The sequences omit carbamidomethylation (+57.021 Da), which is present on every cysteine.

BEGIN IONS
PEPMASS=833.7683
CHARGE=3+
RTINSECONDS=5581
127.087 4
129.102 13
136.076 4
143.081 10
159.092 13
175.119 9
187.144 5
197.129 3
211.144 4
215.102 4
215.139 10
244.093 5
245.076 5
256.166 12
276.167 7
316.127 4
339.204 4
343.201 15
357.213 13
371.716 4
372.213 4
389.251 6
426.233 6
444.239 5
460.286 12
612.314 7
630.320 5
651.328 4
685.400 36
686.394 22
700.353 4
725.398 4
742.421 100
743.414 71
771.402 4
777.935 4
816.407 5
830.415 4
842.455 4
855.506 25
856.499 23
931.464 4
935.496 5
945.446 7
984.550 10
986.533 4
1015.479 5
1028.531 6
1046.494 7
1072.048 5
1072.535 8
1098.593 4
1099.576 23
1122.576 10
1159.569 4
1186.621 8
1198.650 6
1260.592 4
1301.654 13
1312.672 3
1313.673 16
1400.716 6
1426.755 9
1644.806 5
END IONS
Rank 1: AAITSWWEKIDVN[Deamidated]EIGPQALTR
Estimated confidence: 99%
Runners-up: none found
Modifications: deamidation on N13
Calculated mass: 2498.2805 Da
Error: +1.0 ppm
Backbone bonds with an ion: 19 of 21
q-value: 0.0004
Order not shown by the fragments: P17-Q18
What each peak is: 143.08 b2+, 159.09 immonium W, 175.12 y1+, 187.14 internal IT-CO, 197.13 internal IT-H2O, 215.10 internal DV, 215.14 internal IT, 245.08 internal N[Deamidated]E, 256.17 b3+, 276.17 y2+, 316.13 internal WE, 339.20 b4-H2O+, 343.20 y6++, 357.21 b4+, 371.72 y7++, 389.25 y3+, 426.23 b5-H2O+, 460.29 y4+, 612.31 b6-H2O+, 630.32 b6+, 651.33 b11++, 685.40 y6+, 725.40 y7-NH3+, 742.42 y7+, 777.94 y14++, 816.41 b7+, 842.46 y15++, 855.51 y8+, 935.50 y16++, 945.45 b8+, 984.55 y9+, 1028.53 y17++, 1072.05 y18++, 1099.58 y10+, 1122.58 y19++, 1186.62 b10+, 1198.65 y11+, 1301.65 b11+, 1313.67 y12+, 1400.72 b12+, 1426.76 y13+, 1644.81 b14+

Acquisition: Sample organism: Dicentrarchus labrax. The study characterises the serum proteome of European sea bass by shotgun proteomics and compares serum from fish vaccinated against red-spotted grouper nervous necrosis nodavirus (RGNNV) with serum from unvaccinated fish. The sample: material: blood serum. Proteins were digested with trypsin. The peptides were measured on Orbitrap Exploris 480.